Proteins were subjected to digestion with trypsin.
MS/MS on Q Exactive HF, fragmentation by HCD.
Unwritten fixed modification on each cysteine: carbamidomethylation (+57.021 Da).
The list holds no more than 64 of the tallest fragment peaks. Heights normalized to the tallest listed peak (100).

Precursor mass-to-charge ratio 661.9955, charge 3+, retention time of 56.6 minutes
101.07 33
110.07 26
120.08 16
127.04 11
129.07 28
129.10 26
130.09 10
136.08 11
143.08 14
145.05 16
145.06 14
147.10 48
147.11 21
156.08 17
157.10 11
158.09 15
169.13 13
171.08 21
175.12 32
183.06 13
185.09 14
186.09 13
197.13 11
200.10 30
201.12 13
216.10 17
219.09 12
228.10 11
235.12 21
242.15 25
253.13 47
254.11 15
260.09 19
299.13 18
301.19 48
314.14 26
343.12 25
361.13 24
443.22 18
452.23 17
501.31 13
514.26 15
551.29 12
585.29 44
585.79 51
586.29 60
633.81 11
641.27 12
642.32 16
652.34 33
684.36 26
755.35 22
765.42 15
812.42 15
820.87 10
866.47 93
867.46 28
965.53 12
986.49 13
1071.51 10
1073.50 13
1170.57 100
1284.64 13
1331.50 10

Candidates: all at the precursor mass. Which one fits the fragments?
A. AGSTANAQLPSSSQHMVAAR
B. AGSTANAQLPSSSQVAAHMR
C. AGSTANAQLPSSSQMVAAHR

Best fit: B
Per candidate, the matched b and y ions number 10 for A, 13 for B and 10 for C.

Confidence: almost certain
Peak annotations:
- 175.12: y1
- 443.22: y3
- 514.26: y4
- 585.29: y5
- 684.36: y6
- 812.42: y7
- 986.49: y9
- 1073.50: y10
- 1170.57: y11
- 585.79: y11^2
- 642.32: y12^2
- 129.07: b2
- 216.10: b3
- 158.09: y1-NH3
- 633.81: y12-NH3^2
- 299.13: b4-H2O
- 101.07: a2
- 242.15: internal VAA
- 314.14: internal NAQ
- 110.07: imm(H)
- 586.29: y11^2 isotope